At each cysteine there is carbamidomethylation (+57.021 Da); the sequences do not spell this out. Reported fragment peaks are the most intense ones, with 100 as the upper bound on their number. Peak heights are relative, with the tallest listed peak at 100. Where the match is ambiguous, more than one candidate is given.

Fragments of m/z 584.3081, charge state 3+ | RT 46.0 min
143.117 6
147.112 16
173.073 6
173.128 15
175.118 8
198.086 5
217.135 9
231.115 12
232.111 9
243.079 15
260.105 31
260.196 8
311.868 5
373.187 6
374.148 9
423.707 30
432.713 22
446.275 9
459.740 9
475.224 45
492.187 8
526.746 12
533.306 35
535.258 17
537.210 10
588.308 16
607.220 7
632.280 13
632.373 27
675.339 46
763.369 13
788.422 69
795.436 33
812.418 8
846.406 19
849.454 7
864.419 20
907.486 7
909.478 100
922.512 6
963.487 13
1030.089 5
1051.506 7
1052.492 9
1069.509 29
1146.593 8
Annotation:
  175.118 y1 +R
  475.224 y4 +GQD
  588.308 y5 +L
  675.339 y6 +S
  788.422 y7 +L
  763.369 b6
  864.419 b7 +T
  432.713 b7^2
  963.487 b8 +V
  373.187 b6-H2O^2
  846.406 b7-H2O
  423.707 b7-H2O^2
Assignment: RYDLTNTVLSLGQDR (very high)
Mods: none
Formula: C74H123N23O26
Calculated monoisotopic mass: 1749.9010 Da
Precursor mass error: +0.9 ppm
Backbone bonds with an ion: 7 of 14
Protein match: Demethylmenaquinone methyltransferase (menG, A0QRH1)
Residues the ladder does not order: R1-N6, G12-D14
Likely co-fragmented peptide: VCNYVSWIK, 2+, precursor 584.79. Ions: y1 147.112, b2 260.105, y2 260.196, b3 374.148, y3 446.275, y4 533.306, b4 537.210, y5 632.373, y6 795.436, y7 909.478, y8 1069.509

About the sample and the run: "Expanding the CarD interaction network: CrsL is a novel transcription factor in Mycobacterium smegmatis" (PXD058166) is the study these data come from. In terms of species, the sample is from Mycolicibacterium smegmatis. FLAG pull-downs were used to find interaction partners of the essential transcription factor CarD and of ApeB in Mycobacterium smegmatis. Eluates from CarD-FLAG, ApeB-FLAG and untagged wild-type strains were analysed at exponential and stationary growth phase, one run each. Conditions of this sample: material: cells; genotype: wild type (untagged); time: stationary phase (24 h); medium: Middlebrook 7H9 with 0.2% glycerol and 0.05% Tween 80; extract: anti-FLAG immunoprecipitation eluate. For digestion, trypsin was used. The instrument was Orbitrap Fusion Lumos, and the fragmentation method was HCD.